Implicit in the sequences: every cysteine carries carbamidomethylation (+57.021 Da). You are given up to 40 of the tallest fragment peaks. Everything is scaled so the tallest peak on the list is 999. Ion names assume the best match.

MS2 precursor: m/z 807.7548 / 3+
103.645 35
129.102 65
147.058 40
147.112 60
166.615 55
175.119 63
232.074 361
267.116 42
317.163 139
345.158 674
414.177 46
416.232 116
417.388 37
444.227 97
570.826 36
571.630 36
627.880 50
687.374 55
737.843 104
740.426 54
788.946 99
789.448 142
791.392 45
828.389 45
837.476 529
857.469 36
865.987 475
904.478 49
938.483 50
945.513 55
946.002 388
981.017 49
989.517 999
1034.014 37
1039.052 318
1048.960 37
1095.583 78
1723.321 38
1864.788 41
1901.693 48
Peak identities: 175.119 [y1] | 740.426 [y13^2] | 788.946 [y14^2] | 837.476 [y15^2] | 865.987 [y16^2] | 946.002 [y17^2] | 989.517 [y18^2] | 1039.052 [y19^2] | 232.074 [b2] | 345.158 [b3] | 444.227 [b4] | 857.469 [y16-17^2] | 147.058 [a1] | 317.163 [a3] | 416.232 [a4] | 789.448 [y14^2 isotope]
Assignment: [Carbamyl]-MGLVSCGPPPELPLAQVFGRPR - 90%
Precursor error: -1.3 ppm | Intensity explained: 79% | Protein: Brevican core protein (BCAN, Q96GW7) | Position in protein: 810-831 | Observed mass: 2420.243 Da | Stretches of unproven order: M1-G2, P10-P21

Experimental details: The sample material stems from Homo sapiens. Experimental condition: clinical group: histologically normal; time: fetal; material: brain; extract: SDS-PAGE gel protein fractionation; method: gel fractionation, LTQ Orbitrap Velos; fraction: 05. Protease for the digest: trypsin. Fragmentation = HCD.